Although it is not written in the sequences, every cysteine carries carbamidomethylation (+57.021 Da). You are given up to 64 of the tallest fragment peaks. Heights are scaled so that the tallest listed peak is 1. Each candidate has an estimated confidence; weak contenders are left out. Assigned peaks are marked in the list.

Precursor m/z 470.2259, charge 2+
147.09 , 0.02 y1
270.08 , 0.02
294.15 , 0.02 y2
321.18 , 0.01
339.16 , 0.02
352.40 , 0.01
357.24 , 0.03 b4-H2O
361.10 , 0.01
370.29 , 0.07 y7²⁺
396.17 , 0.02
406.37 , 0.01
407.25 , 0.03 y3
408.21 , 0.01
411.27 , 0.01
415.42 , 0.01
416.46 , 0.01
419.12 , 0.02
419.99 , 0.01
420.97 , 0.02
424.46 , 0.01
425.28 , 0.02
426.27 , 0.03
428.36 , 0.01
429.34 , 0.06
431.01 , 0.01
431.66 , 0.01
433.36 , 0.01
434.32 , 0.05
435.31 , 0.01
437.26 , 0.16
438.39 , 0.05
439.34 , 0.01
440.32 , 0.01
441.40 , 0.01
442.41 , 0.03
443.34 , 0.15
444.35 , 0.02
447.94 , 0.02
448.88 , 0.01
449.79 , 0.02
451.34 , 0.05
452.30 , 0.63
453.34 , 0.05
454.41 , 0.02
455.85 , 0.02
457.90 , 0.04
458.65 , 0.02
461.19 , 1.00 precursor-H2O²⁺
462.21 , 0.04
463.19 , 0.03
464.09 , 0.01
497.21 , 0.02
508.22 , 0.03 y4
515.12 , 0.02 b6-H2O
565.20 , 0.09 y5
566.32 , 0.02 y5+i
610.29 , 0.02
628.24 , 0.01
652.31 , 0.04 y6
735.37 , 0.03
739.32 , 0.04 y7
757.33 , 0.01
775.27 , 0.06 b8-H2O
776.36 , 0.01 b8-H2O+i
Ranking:
#1 EASSGTLM(ox)K: 99%
Modified residues: oxidation on M8; Chemical formula: C37H66N10O16S; Error: -0.7 ppm; Share of listed intensity explained: 43%

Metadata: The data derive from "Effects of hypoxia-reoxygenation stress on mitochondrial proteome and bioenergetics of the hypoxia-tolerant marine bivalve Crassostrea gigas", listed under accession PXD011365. The sample originates from Magallana gigas. The sample: material: gill mitochondria; extract: phosphoprotein-enriched mitochondrial proteins. Peptides were generated by digestion with trypsin. Fragment masses are of low resolution, good to about 0.5 m/z.